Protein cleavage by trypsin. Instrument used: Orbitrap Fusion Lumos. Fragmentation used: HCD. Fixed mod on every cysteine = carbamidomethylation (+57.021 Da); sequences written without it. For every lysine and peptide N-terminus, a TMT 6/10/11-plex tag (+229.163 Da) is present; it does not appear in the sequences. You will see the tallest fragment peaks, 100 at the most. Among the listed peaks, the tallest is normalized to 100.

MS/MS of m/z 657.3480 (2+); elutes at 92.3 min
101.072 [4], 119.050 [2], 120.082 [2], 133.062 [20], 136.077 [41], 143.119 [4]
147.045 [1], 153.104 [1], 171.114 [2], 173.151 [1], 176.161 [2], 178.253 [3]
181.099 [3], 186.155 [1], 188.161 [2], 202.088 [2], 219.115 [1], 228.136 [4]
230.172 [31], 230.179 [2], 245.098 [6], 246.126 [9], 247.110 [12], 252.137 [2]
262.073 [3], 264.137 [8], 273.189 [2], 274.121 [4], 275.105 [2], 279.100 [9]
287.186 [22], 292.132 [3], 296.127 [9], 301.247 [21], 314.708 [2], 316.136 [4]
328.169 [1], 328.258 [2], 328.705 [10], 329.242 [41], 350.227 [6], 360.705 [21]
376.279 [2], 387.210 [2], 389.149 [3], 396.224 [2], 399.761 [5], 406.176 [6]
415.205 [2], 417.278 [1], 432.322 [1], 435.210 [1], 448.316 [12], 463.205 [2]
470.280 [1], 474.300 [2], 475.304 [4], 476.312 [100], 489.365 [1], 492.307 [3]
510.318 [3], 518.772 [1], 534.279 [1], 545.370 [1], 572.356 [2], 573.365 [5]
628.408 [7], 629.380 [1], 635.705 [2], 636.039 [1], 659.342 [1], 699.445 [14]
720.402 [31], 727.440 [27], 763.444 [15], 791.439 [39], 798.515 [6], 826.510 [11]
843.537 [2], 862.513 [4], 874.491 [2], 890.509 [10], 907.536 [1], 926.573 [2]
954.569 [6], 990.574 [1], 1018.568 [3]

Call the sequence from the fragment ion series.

The 2+ precursor ion, m/z 657.3480, has neutral mass 1312.681 Da.

b ladder as read from the N-terminus, with a proton (1.007) as the base:
b1 329.242: +328.235 = V with the terminal +229.16
b2 476.312: +147.070 = F
b3 573.365: +97.053 = P
b4 720.402: +147.037 = M(+15.99)
b5 791.439: +71.037 = A
b6 890.509: +99.070 = V
b7 1018.568: +128.059 = Q
From: last b ion; to: whole peptide (MH+ - H2O); difference: 277.11 = a gap (could be N + Y, in either order)

Partial sequence: VFPM[Oxidation]AVQ<gap 277.11>.

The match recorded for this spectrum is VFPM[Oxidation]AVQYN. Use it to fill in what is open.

The gap of 277.11 is YN, calculated 277.106.
The peptide's calculated mass is 1312.669 Da.

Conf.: high, 99%
Annotated peaks: {"133.062": "y1", "296.127": "y2", "329.242": "b1", "476.312": "b2", "573.365": "b3", "720.402": "b4", "791.439": "b5", "890.509": "b6", "1018.568": "b7", "279.100": "y2-NH3", "406.176": "y3-H2O", "727.440": "b5-CH4SO", "826.510": "b6-CH4SO", "954.569": "b7-CH4SO", "301.247": "a1", "448.316": "a2", "545.370": "a3", "763.444": "a5", "862.513": "a6", "990.574": "a7", "143.119": "int AV-CO", "171.114": "int AV", "228.136": "int VQ", "245.098": "int PM[Oxidation]", "264.137": "int QY-CO", "292.132": "int QY", "316.136": "int PM[Oxidation]A", "415.205": "int PM[Oxidation]AV", "463.205": "int FPM[Oxidation]A", "101.072": "Imm-Q", "120.082": "Imm-F", "136.077": "Imm-Y", "230.172": "intact tag"}